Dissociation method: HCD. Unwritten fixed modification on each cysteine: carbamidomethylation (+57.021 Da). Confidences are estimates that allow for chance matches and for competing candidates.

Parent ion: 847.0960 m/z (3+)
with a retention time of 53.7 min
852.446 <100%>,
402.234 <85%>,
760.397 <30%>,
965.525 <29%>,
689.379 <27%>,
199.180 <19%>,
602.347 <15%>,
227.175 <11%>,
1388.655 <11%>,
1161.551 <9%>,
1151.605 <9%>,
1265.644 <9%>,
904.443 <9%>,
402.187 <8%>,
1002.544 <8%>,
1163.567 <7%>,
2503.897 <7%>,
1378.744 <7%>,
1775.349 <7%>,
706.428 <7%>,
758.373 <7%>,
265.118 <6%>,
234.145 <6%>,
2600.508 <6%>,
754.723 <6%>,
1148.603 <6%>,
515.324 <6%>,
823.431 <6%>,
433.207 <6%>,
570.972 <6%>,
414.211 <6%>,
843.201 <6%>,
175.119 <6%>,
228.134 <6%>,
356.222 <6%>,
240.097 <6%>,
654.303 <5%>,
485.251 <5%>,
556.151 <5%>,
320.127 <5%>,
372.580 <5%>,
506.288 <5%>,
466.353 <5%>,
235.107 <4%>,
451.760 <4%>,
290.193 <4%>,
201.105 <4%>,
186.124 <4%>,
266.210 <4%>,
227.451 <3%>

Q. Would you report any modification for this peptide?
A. Nope.

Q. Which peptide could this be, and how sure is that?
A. LLEEGSFQEQINWIYSSLPASK [99%]

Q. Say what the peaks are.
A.
* 852.446 = y8
* 402.234 = y4
* 965.525 = y9
* 689.379 = y7
* 199.180 = a2
* 602.347 = y6
* 227.175 = b2
* 1388.655 = b12
* 1161.551 = b10
* 1151.605 = y10
* 1265.644 = y11
* 904.443 = b8
* 1378.744 = y12
* 758.373 = b7-H2O
* 234.145 = y2
* 515.324 = y5
* 414.211 = internal INW
* 228.134 = internal IN
* 356.222 = b3
* 235.107 = internal SF

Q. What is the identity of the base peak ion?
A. m/z 852.446 corresponds to y8, i.e. the last 8 residues (YSSLPASK), charge 1+.

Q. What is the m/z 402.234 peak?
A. At m/z 402.234 the ion is y4, which denotes the last 4 residues (PASK), charge 1+.

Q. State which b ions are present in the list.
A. b2, b3, b8, b10 and b12.

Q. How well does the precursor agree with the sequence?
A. Compared with the calculated m/z (847.0953), the error amounts to +0.8 ppm.